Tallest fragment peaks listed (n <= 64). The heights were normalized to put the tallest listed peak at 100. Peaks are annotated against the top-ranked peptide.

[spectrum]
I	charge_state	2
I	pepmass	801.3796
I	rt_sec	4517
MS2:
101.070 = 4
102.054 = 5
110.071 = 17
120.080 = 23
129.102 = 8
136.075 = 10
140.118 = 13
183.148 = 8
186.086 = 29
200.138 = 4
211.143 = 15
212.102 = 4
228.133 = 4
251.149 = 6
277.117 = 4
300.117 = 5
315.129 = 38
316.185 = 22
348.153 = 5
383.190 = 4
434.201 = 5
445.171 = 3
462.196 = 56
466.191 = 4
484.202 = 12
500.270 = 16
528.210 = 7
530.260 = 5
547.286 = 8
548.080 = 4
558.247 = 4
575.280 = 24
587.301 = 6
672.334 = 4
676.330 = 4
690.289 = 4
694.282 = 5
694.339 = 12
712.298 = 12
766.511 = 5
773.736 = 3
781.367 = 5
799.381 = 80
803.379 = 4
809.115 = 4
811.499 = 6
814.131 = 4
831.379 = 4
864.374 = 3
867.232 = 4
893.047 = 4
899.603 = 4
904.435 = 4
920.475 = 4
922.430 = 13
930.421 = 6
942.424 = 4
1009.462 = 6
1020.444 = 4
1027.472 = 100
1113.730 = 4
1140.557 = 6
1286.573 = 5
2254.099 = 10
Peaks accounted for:
mz,ion
316.19,y3+ +PLS
500.27,y5+ +PS
587.30,y6+ +S
799.38,y8+ +PD
930.42,y9+ +M
1027.47,y10+ +P
1140.56,y11+ +I
186.09,b2+ +NA
315.13,b3+ +E
462.20,b4+ +F
575.28,b5+ +I
672.33,b6+ +P
803.38,b7+ +M
1286.57,b12+
781.37,y8-H2O+
1009.46,y10-H2O+
445.17,b4-NH3+
434.20,a4+
547.29,a5+
183.15,internal IP-CO
211.14,internal IP
277.12,internal EF
300.12,internal PDS
348.15,internal AEF
484.20,internal PDSPS
528.21,internal PMPDS
102.05,Imm-E
120.08,Imm-F
Suggested sequence: NAEFIPMPDSPSPLS (confidence 99%)
Elemental formula: C71H108N16O24S | Calculated mass: 1600.7443 Da | Error: +0.2 ppm | Explained intensity: 71% | Backbone bonds with an ion: 9 of 14 | Protein's organism: Bos taurus | Stretches of unproven order: N1-A2, P8-D9, P11-S12, P13-S15

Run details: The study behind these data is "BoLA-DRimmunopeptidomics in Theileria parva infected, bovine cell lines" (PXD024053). Taxon: Bos taurus. Cell lysis, BoLA-I depletion then BoLA-DR immunoaffinity capture (ILA-21), acid elution, RP-HPLC fractionation with odd/even pooling; nanoLC-MS/MS on PepMap C18, HCD top20 on Orbitrap Fusion Lumos or Q Exactive HF-X. These peptides were analyzed without prior protease digestion.